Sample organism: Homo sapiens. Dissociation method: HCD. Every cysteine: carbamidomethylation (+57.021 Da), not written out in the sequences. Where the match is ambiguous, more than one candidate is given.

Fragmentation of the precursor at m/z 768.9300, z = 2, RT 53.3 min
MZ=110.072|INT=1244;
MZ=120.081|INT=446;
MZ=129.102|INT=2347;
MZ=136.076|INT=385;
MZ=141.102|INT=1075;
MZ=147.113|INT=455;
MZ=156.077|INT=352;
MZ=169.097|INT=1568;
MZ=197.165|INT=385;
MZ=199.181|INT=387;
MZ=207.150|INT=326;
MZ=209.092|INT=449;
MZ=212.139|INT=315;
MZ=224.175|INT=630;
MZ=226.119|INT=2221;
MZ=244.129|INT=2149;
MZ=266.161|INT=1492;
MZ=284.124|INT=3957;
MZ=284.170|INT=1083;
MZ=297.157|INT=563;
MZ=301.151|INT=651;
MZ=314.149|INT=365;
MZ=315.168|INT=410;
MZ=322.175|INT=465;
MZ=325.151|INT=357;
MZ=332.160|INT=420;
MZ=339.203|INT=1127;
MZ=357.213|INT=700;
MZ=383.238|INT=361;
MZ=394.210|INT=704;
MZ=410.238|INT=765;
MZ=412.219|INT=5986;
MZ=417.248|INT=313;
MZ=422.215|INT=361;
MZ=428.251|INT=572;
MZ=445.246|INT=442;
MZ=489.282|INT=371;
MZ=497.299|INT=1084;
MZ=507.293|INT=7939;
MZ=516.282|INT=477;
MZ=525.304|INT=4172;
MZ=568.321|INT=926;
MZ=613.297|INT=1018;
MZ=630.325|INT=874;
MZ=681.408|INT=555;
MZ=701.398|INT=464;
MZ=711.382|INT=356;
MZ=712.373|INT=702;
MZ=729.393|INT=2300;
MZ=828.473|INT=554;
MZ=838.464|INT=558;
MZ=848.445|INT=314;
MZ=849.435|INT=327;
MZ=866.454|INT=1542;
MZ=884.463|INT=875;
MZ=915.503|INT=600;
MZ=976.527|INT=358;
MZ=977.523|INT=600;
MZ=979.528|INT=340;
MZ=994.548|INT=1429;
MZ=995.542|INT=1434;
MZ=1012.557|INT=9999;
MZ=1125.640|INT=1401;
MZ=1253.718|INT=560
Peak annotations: y1 +K at 147.11, y2 +H at 284.17, y3 +V at 383.24, y5 +AN at 568.32, y6 +L at 681.41, y7 +F at 828.47, y8 +S at 915.50, y9 +P at 1012.56, y10 +L at 1125.64, b2 +PA at 169.10, b3 +D at 284.12, b4 +K at 412.22, b5 +L at 525.30, y1-H2O at 129.10, y2-H2O at 266.16, y9-H2O at 994.55, b4-H2O at 394.21, b5-H2O at 507.29, a2 at 141.10, int DK at 244.13, int PSF-H2O at 314.15, int ADK at 315.17, int PSF at 332.16, int DKL at 357.21, int ANVH at 422.22, int ADKL at 428.25, int LPSF at 445.25, int PSFLA at 516.28, int PSFLAN at 630.33, immonium H at 110.07, immonium F at 120.08
Sequence: PADKLPSFLANVHK
Match confidence: almost certain
Modified residues: none; Elemental formula: C71H113N19O19; Theoretical neutral mass: 1535.8460 Da; Precursor mass error: -0.4 ppm; Bonds covered: 11 of 13; Organism: Homo sapiens; Observed mass: 1535.845 Da; Stretches of unproven order: P1-A2, A10-N11